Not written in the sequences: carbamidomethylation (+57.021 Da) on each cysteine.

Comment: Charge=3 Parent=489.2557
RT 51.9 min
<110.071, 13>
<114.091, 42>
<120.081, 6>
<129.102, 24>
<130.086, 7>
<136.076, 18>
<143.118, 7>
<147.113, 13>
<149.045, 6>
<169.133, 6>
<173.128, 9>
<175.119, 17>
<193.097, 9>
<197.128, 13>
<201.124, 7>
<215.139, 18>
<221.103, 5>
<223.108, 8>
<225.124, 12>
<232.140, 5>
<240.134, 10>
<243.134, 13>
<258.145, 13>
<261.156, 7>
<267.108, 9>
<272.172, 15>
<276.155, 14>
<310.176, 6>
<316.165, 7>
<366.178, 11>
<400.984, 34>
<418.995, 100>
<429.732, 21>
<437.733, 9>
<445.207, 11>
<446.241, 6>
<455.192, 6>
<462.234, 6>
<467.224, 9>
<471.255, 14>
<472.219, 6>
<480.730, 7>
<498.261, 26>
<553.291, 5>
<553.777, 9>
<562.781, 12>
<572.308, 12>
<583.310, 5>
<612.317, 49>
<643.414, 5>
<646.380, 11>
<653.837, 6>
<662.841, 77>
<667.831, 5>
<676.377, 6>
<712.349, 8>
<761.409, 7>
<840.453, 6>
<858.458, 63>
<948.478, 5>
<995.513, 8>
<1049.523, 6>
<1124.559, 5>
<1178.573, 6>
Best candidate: [Acetyl]-VTVEHPDKLEEK - more likely than not, 80%
Assignments: 662.841: y11²⁺ | 858.458: y7 | 612.317: y10²⁺ | 114.091: a1 | 498.261: y8²⁺ | 129.102: y1-H2O | 429.732: y7²⁺ | 215.139: a2 | 276.155: y2 | 147.113: y1 | 110.071: imm(H) | 258.145: y2-H2O | 243.134: b2 | 225.124: b2-H2O | 562.781: y9²⁺ | 366.178: int VEH | 646.380: y5 | 467.224: int TVEH | 553.777: y9-H2O²⁺ | 267.108: int EH | 173.128: int TV-CO | 712.349: int PDKLEE | 995.513: y8 | 130.086: y1-NH3 | 201.124: int TV | 761.409: y6 | 653.837: y11-H2O²⁺ | 840.453: y7-H2O | 583.310: int PDKLE | 948.478: b8 | 1124.559: y9

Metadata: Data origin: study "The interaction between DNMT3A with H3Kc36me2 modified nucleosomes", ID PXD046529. Sample species: Homo sapiens. Digestion enzyme: trypsin. What were the spectra measured on? Orbitrap Fusion Lumos.